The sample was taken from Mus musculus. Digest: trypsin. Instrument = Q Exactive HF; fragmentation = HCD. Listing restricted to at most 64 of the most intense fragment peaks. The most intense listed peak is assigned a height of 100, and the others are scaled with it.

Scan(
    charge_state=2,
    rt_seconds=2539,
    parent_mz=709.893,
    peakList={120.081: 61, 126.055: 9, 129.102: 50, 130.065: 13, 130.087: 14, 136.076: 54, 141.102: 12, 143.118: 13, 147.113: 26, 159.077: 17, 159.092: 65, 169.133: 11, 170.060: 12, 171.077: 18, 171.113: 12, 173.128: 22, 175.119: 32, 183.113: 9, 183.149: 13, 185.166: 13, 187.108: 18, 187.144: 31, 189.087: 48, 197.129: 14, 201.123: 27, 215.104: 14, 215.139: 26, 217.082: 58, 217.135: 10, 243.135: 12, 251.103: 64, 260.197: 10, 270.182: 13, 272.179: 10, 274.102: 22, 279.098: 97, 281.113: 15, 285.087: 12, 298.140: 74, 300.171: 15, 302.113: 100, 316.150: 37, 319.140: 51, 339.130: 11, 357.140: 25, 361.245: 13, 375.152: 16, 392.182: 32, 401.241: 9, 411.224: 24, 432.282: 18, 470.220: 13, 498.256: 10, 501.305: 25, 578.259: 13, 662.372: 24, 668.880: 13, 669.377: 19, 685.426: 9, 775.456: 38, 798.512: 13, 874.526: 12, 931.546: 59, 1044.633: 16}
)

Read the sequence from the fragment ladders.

For the precursor at m/z 709.893 in charge state 2+, the neutral mass is 1417.771 Da.

With water plus a proton (19.018) as the starting point, the y ladder from the C-terminus reads:
y1 147.113: +128.095 = K
y2 260.197: +113.084 = L/I
y3 361.245: +101.048 = T
y4 432.282: +71.037 = A
y6 662.372: +230.090 = a mass that would fit E + T, or M + V
y7 775.456: +113.084 = L/I
y8 874.526: +99.070 = V
y9 931.546: +57.020 = G
y10 1044.633: +113.087 = L/I
Remainder from the last y ion to MH+: 374.15 = unidentified residues

The b-ion series, read from the N-terminus, with a start of 1.007 (one proton):
b2 217.082: +216.075 = a mass that would fit C + L/I, or D + T, or E + S
b3 274.102: +57.020 = G
b4 375.152: +101.050 = T

Sequence with mass gaps: [216.075]GTLGVL[230.090]ATLK. Leu and Ile weigh the same, so both are written L.

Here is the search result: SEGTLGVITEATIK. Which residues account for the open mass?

SE accounts for the 216.075 gap (calc. 216.075).
TE accounts for the 230.090 gap (calc. 230.090).
Peptide mass: 1417.766 Da (calculated).

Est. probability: 99%
Peak labels:
- 147.113: y1
- 260.197: y2
- 361.245: y3
- 432.282: y4
- 662.372: y6
- 775.456: y7
- 874.526: y8
- 931.546: y9
- 1044.633: y10
- 217.082: b2
- 274.102: b3
- 375.152: b4
- 129.102: y1-H2O
- 130.087: y1-NH3
- 357.140: b4-H2O
- 470.220: b5-H2O
- 189.087: a2
- 270.182: LGV internal